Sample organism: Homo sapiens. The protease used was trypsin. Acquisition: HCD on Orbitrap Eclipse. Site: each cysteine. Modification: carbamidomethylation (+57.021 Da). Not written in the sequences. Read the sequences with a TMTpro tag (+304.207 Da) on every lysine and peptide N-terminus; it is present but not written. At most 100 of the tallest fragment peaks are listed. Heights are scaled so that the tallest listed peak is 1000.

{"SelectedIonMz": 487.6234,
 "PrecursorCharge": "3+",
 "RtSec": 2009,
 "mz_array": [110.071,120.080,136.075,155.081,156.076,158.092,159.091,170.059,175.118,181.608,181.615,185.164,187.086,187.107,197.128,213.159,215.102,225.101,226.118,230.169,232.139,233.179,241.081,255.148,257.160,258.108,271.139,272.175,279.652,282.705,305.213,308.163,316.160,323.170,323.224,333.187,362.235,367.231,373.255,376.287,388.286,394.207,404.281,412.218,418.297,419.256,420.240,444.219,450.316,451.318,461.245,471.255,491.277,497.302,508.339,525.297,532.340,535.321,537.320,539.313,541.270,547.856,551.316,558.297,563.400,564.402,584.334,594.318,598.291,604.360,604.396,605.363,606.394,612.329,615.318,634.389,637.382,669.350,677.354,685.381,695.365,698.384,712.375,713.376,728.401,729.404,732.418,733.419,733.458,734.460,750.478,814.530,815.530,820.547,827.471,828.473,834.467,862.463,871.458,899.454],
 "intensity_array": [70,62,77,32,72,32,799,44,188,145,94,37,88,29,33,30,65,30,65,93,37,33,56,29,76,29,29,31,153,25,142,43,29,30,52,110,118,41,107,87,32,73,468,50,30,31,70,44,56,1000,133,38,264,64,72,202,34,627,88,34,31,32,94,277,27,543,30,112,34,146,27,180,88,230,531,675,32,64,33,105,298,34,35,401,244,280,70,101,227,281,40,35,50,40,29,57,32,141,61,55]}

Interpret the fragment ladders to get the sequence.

The precursor m/z of 487.6234 at charge 3+ translates to a neutral mass of 1459.848 Da.

y series, read from the C-terminus, starting from water plus a proton (19.018):
y1 175.118: +156.100 = R
y2 232.139: +57.021 = G
y3 333.187: +101.048 = T
y4 461.245: +128.058 = Q
y5 558.297: +97.052 = P
y6 615.318: +57.021 = G
y7 728.401: +113.083 = L/I
y8 827.471: +99.070 = V
Difference between MH+ and the last y ion: 633.38 = a gap, not read here

b ions, from the N-terminus, starting at a proton (1.007):
b1 404.281: +403.274 = V with the terminal +304.21
b2 535.321: +131.040 = M
b3 634.389: +99.068 = V
b4 733.458: +99.069 = V

Record: peptide VMVVLGPQTGR, matched; mass 1459.851 Da, calculated. The steps do not tell L from I, so the letters chosen there are not shown by the ladders.

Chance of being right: 99%
Interpreted peaks:
158.092,y1-NH3
175.118,y1
232.139,y2
271.139,y5-NH3 2+
279.652,y5 2+
305.213,intact tag
308.163,y6 2+
316.160,y3-NH3
333.187,y3
367.231,VLGP internal
376.287,a1
404.281,b1
444.219,y4-NH3
461.245,y4
535.321,b2
541.270,y5-NH3
558.297,y5
598.291,y6-NH3
606.394,a3
615.318,y6
634.389,b3
728.401,y7
733.458,b4
827.471,y8